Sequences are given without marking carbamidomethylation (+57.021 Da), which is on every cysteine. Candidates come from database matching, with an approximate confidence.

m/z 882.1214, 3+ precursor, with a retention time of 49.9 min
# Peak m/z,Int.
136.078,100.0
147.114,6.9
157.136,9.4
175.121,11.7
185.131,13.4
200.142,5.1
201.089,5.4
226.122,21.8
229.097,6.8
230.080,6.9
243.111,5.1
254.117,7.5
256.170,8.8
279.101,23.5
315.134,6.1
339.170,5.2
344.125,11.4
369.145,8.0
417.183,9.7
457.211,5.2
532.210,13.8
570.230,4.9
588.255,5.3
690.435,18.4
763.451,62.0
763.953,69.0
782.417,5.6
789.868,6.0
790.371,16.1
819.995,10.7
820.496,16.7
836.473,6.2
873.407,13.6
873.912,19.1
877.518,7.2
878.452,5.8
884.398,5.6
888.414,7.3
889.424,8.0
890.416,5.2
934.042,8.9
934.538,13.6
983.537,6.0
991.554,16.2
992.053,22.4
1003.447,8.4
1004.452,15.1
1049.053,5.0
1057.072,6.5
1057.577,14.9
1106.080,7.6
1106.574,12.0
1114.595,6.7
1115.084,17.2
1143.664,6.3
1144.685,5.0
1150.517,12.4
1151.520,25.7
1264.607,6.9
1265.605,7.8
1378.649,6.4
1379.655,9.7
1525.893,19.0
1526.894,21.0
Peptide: N(-nh3)GVYDMDNNIPATITSHKPGYLIK
Probability correct: 0.40
Neutral mass: 2643.342 Da
Fragment annotation: 136.078 Imm-Y; 763.953 y_14^2 M+1; 763.451 y_14^2; 992.053 y_18^2 M+1; 226.122 a_3; 1526.894 y_14 M+1; 1525.893 y_14; 690.435 y_6; 820.496 y_15^2 M+1; 991.554 y_18^2; 1057.577 y_19^2 M+1; 532.210 b_5; 934.538 y_17^2 M+1; 1106.574 y_20-17^2 M+1; 344.125 internal DNN; 819.995 y_15^2; 417.183 b_4; 934.042 y_17^2; 1106.080 y_20-17^2; 254.117 b_3; 147.114 y_1; 1114.595 y_20^2; 1057.072 y_19^2; 1143.664 y_10; 457.211 internal DNNI

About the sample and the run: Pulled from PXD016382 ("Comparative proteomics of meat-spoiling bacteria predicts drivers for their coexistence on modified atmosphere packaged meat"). Conditions of this sample: material: bacterial cells; medium: meat simulation medium; time: exponential growth phase. Proteolysis was carried out with trypsin. Spectra were recorded on Q Exactive HF-X using HCD fragmentation.